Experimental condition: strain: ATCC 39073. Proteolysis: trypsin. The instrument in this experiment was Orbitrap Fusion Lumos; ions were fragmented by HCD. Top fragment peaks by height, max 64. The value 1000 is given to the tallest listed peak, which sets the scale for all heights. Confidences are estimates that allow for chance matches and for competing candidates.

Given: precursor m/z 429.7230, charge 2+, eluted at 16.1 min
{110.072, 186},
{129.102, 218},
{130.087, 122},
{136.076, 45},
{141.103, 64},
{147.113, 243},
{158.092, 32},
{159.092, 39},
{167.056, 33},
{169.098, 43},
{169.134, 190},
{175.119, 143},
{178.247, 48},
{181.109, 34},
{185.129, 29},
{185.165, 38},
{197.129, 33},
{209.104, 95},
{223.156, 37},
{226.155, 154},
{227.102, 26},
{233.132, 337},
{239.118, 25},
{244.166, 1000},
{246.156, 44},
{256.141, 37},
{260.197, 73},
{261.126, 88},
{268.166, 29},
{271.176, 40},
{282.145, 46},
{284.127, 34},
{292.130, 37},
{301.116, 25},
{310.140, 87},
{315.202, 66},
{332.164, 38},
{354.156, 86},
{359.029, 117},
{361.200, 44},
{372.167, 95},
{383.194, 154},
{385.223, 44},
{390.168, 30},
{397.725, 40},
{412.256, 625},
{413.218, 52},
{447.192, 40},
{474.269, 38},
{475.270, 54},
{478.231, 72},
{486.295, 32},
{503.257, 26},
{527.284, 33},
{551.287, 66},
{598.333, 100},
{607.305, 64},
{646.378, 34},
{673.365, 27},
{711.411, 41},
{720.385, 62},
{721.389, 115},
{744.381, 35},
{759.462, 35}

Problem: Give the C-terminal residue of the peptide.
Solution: Lysine, K.

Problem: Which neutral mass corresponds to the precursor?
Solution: Result 857.431 Da; calc: (m/z − 1.00728) × 2.

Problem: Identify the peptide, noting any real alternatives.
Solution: {"M[Oxidation]LADPAPK": 0.99}

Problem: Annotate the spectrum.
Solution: [(129.102, "y1-H2O"), (130.087, "y1-NH3"), (141.103, "internal PA-CO"), (147.113, "y1"), (169.098, "internal PA"), (185.129, "internal LA"), (197.129, "b2-CH4SO"), (226.155, "y2-H2O"), (233.132, "a2"), (244.166, "y2"), (261.126, "b2"), (268.166, "b3-CH4SO"), (315.202, "y3"), (332.164, "b3"), (383.194, "b4-CH4SO"), (397.725, "precursor-CH4SO^2"), (412.256, "y4"), (447.192, "b4"), (527.284, "y5"), (551.287, "b6-CH4SO"), (711.411, "y7")]

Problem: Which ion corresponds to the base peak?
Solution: The identity of the m/z 244.166 peak is y2: the last 2 residues (PK), charge 1+.

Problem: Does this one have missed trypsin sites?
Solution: No site was missed.

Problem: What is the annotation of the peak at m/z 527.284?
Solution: m/z 527.284 is identified as y5, representing the last 5 residues (DPAPK), charge 1+.

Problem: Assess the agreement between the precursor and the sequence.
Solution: The deviation from the calculated m/z of 429.7231 is -0.3 ppm.